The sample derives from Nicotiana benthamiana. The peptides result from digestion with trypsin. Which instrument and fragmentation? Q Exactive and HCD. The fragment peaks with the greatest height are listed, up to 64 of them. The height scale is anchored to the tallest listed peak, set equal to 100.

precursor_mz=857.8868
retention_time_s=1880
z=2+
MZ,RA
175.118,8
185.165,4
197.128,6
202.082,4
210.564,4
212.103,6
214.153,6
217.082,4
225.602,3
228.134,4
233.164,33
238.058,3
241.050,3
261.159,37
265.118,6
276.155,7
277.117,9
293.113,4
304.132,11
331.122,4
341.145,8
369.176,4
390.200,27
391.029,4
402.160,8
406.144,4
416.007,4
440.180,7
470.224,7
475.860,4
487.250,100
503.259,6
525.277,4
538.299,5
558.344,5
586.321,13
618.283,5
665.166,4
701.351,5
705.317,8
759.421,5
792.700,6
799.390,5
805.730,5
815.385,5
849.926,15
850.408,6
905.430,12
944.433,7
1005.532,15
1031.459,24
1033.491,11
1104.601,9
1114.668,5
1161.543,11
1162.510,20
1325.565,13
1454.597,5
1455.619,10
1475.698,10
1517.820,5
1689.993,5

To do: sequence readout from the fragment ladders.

The precursor sits at m/z 857.8868 with charge 2+, so the neutral mass is 1713.759 Da.

y ladder, starting at 19.018 for water plus a proton, read from the C-terminus:
y2 276.155: +257.137 = possibly E + K, or R + T
y4 487.250: +211.095 = possibly N + P
y5 586.321: +99.071 = V
y6 701.351: +115.030 = D
y7 815.385: +114.034 = N
y8 944.433: +129.048 = E
y9 1031.459: +87.026 = S
y10 1162.510: +131.051 = M
y12 1454.597: +292.087 = possibly E + Y
Final y -> MH+: 260.17 = possibly F + L/I

With a proton (1.007) as the starting point, the b ladder from the N-terminus reads:
b2 261.159: +260.152 = possibly F + L/I
b3 390.200: +129.041 = E
b? 1325.565: +935.365 = a gap, left open
(MH+ - H2O) less the final b ion: 371.19 = a gap, left open

From b 390.200, y 1162.510 and the neutral mass: 163.06 = Y
From b 1325.565, y 487.250 and the neutral mass: 97.04 = P
From b 1325.565, y 276.155 and the neutral mass: 114.05 = N

Result: [gap 260.152]EYMSENDVPN[gap 257.137], incomplete where a mass is shown.

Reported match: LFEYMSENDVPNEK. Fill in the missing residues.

Gap 260.152 -> LF (260.152)
Gap 257.137 -> EK (257.138)
Peptide mass: 1713.756 Da (calculated).

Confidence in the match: 0.99
Fragment annotation: 197.128 [int. VP]; 212.103 [int. PN]; 217.082 [int. SE]; 233.164 [a2]; 261.159 [b2]; 265.118 [int. EY-CO]; 276.155 [y2]; 277.117 [int. FE]; 293.113 [int. EY]; 331.122 [int. SEN]; 341.145 [int. PNE]; 390.200 [b3]; 440.180 [int. FEY]; 470.224 [y4-NH3]; 487.250 [y4]; 586.321 [y5]; 701.351 [y6]; 815.385 [y7]; 944.433 [y8]; 1031.459 [y9]; 1162.510 [y10]; 1325.565 [b11]; 1454.597 [y12]